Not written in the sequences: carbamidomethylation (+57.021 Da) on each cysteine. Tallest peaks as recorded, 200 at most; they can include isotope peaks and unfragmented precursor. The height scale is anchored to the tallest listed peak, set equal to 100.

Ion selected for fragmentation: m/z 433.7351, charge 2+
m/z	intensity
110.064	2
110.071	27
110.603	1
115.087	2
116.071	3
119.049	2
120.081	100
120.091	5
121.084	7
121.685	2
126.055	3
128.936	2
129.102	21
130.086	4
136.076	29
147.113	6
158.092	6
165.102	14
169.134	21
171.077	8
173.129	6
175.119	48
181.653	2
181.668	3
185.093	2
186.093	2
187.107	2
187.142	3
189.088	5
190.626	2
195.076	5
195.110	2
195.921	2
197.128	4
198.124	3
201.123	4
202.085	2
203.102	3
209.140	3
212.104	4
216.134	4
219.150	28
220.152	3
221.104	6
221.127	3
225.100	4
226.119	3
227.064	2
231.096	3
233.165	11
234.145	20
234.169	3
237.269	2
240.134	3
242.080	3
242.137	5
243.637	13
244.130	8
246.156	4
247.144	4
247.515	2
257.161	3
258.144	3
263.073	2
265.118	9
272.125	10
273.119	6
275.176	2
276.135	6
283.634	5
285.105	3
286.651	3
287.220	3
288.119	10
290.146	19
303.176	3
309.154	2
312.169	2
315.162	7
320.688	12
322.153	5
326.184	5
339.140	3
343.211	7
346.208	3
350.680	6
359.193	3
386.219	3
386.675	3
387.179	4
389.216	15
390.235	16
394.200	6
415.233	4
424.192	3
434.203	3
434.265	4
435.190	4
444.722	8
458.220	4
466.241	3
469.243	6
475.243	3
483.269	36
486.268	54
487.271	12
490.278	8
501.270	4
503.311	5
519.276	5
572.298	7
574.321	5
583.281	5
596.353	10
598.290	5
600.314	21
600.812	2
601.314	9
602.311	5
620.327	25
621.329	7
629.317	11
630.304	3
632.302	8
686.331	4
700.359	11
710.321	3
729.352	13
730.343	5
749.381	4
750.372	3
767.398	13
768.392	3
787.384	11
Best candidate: VFTEGVSK 99%
Modified residues: none | Calculated monoisotopic mass: 865.4545 Da | Cleavages seen: 6 of 7 | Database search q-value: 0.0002 | Protein: 3-ketosteroid-9-alpha-monooxygenase, oxygenase component (kshA, P71875) | Protein's organism: Mycobacterium tuberculosis | Measured neutral mass: 865.456 Da
Peaks accounted for:
F immonium	120.081
F immonium iso1	121.084
y1-H2O	129.102
y1-NH3	130.086
y1	147.113
y4-NH3^2	187.107
y2-H2O	216.134
a2	219.150
a2 iso1	220.152
int GVS-H2O	226.119
y2	234.145
int GVS	244.130
b2	247.144
int TEG	288.119
y4	390.235
int FTEG	435.190
y5-H2O	501.270
y5	519.276
y6	620.327
y6 iso1	621.329
y7-H2O	749.381
y7-NH3	750.372
y7	767.398
Likely interfering peptide: LFQM(ox)HSNKENPVDR, 4+, precursor 433.46. Ions: y1 175.119, y2 290.146, b3 389.216, y4 486.268, y5 600.314, y6 729.352

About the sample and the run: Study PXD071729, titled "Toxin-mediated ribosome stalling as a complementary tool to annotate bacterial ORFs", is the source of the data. organism=Mycobacterium tuberculosis H37Rv. Digestion of the proteins employed trypsin. The experiment used Orbitrap Eclipse as its mass spectrometer.